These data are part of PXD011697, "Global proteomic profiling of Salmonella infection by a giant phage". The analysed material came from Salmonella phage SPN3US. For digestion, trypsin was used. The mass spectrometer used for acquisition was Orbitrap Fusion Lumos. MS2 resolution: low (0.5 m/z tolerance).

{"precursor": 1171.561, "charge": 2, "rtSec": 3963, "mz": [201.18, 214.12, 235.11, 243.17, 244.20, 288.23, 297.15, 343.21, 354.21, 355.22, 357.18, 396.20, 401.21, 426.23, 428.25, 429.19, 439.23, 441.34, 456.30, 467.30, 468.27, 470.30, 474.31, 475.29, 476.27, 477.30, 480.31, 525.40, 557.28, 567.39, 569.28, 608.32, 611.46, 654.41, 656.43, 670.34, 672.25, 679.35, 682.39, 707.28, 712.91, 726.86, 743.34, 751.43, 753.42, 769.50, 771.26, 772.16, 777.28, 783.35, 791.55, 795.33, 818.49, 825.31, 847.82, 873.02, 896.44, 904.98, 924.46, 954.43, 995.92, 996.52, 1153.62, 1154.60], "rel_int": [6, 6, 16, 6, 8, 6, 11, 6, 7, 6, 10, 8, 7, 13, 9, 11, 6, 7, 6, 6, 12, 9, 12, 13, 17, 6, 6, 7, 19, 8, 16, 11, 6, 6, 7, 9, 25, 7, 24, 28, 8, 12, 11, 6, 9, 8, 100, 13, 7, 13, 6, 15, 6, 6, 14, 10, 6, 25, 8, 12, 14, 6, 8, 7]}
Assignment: SGM[Oxidation]HQDVPKEDVIIENVTVSE
Confidence: near certain
Elemental formula: C98H160N26O38S | Calculated mass: 2341.1108 Da | Bonds covered: 11 of 20 | Observed mass: 2341.107 Da | Order not shown by the fragments: S1-H4, P8-K9, E10-V12, E15-N16, T18-V19, S20-E21
Marked peaks:
771.26  b7+
672.25  b6+
904.98  b16++
557.28  b5+
235.11  y2+
772.16  b7+ M+1
783.35  b14++
726.86  b13++
954.43  b17++
743.34  a7+
429.19  b4+
670.34  b12++
753.42  b7-H2O+
777.28  y7+
401.21  a4+
996.52  b9+